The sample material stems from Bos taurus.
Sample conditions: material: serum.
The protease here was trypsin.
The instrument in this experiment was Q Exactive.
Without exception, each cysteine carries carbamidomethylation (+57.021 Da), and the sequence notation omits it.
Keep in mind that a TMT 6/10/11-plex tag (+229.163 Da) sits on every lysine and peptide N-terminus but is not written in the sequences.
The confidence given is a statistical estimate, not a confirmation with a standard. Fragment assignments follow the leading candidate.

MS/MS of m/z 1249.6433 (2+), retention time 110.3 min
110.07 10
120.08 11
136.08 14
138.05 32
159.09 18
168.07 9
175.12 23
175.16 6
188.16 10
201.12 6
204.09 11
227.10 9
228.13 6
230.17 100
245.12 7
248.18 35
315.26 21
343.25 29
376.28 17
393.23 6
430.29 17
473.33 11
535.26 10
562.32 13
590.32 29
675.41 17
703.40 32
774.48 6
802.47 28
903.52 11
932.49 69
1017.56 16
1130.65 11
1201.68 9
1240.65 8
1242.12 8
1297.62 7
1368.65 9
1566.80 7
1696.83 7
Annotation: 230.17 (intact tag) | 932.49 (y8) | 703.40 (b4) | 590.32 (b3) | 343.25 (b1) | 802.47 (b5) | 175.12 (y1) | 315.26 (a1) | 159.09 (imm W) | 430.29 (b2) | 675.41 (a4) | 1017.56 (b7) | 136.08 (imm Y) | 562.32 (a3) | 1130.65 (b8) | 903.52 (b6) | 535.26 (y4) | 1201.68 (b9) | 1368.65 (y12) | 1240.65 (p-H2O++) | 1696.83 (y15) | 1297.62 (y11) | 1566.80 (b12) | 245.12 (y2-NH3) | 774.48 (a5) | 228.13 (internal-NL) | 201.12 (internal-VT)
Top hit: LSCLVTNLASYDGLNISWSR
P(correct): 99%
Molecular formula: C107[13C]4H177N28[15N]O34S | Bond coverage: 12 of 19 | Neutral mass: 2497.272 Da